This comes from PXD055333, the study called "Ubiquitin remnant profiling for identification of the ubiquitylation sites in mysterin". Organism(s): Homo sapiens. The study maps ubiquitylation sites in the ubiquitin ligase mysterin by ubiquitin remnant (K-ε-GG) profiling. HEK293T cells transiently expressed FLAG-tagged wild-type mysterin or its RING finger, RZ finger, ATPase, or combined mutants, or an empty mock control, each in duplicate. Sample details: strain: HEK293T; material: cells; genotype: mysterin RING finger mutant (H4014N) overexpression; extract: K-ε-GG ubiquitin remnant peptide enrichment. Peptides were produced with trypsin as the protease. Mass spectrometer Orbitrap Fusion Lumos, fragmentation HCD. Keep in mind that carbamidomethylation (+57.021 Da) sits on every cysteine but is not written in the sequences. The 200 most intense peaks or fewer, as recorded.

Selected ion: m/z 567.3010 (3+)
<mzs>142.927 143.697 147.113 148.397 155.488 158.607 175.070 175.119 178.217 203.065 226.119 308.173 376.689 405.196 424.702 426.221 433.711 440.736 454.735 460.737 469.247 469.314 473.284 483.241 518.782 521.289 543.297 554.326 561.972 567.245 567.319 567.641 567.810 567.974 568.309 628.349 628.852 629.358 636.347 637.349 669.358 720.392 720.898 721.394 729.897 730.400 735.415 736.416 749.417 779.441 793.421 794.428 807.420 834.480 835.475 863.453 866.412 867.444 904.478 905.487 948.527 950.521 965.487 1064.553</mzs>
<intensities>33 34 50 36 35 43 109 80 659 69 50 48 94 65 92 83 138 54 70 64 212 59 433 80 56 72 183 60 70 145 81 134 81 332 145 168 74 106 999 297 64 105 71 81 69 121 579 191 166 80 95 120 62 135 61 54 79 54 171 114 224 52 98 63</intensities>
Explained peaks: 175.119: y(1) | 473.284: y(4) | 636.347: y(5) | 735.415: y(6) | 834.480: y(7) | 948.527: y(8) | 543.297: y(9)^2 | 628.349: y(11)^2 | 749.417: y(12)^2 | 203.065: b(2) | 376.689: b(6)^2 | 866.412: b(7) | 433.711: b(7)^2 | 965.487: b(8) | 483.241: b(8)^2 | 1064.553: b(9) | 424.702: b(7)-H2O^2 | 175.070: a(2) | 308.173: GLH internal | 628.852: y(11)^2 isotope | 629.358: y(11)^2 2nd isotope | 637.349: y(5) isotope | 736.416: y(6) isotope
Best hit: DSK[GG]GLHNVVYGIQR
How sure: high
Monoisotopic mass: 1698.8802 Da | Mass error: +0.6 ppm | Explained intensity: 52% | Backbone bonds with an ion: 9 of 13 | Source protein: CCR4-NOT transcription complex subunit 1 (CNOT1, A5YKK6) | Location: 370-383 | Species: Homo sapiens | Order not shown by the fragments: D1-S2, G4-L5, G11-Q13